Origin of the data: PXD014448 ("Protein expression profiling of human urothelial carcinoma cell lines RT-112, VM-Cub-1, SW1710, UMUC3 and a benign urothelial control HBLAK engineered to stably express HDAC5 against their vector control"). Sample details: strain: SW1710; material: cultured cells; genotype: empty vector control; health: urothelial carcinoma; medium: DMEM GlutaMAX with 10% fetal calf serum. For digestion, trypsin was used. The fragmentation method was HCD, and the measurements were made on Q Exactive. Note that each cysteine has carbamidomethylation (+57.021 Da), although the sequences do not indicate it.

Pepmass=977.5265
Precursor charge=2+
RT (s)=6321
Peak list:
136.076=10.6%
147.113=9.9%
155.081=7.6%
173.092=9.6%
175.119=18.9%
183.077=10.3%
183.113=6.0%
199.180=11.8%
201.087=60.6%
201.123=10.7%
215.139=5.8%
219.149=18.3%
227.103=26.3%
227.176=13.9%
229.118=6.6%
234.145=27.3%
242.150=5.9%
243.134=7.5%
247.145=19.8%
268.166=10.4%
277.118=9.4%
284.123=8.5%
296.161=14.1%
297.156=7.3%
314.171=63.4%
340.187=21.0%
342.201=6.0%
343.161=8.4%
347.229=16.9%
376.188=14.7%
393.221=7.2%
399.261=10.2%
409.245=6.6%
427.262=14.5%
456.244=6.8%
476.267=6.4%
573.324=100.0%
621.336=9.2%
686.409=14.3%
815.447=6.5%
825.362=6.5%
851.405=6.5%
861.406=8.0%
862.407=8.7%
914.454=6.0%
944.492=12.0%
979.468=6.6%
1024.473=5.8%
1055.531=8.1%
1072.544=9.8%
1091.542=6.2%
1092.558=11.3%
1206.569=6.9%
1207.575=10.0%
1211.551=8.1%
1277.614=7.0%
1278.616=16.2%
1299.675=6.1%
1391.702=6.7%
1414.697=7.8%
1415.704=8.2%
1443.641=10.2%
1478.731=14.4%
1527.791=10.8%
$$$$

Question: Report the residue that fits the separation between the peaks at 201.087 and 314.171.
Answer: That is a gap of 113.084, so it matches leucine or isoleucine (L/I) (residue mass 113.084).

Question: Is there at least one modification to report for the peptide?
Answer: No, there is none to report.

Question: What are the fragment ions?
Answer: 147.11 is y1; 173.09 is a2; 183.08 is b2-18; 183.11 is int. IS-18; 199.18 is int. II-28; 201.09 is b2; 201.12 is int. IS; 215.14 is int. EL-28; 227.10 is int. PE; 227.18 is int. II; 229.12 is int. LD; 234.15 is y2; 242.15 is int. LQ; 243.13 is int. EL; 296.16 is b3-18; 314.17 is b3; 340.19 is int. ELP; 342.20 is int. ILD; 343.16 is int. LDN; 347.23 is y3; 409.25 is b4-18; 456.24 is int. ILDN; 476.27 is y4; 573.32 is y5; 686.41 is y6; 815.45 is y7; 944.49 is y8; 1055.53 is y9-17; 1072.54 is y9; 1299.68 is y11; 1414.70 is y12; 1415.70 is y12 isotope; 1527.79 is y13

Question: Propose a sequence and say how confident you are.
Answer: EAIILDNLQEELPEISK
Assignment confidence: high
Competing matches: none close
Likely interfering peptide: VFEVSLADLQNDEVAFR/2 at m/z 976.49, with 175.12 is y1; 247.15 is b2; 376.19 is b3; 393.22 is y3; 621.34 is y5; 1091.54 is y9; 1206.57 is y10; 1277.61 is y11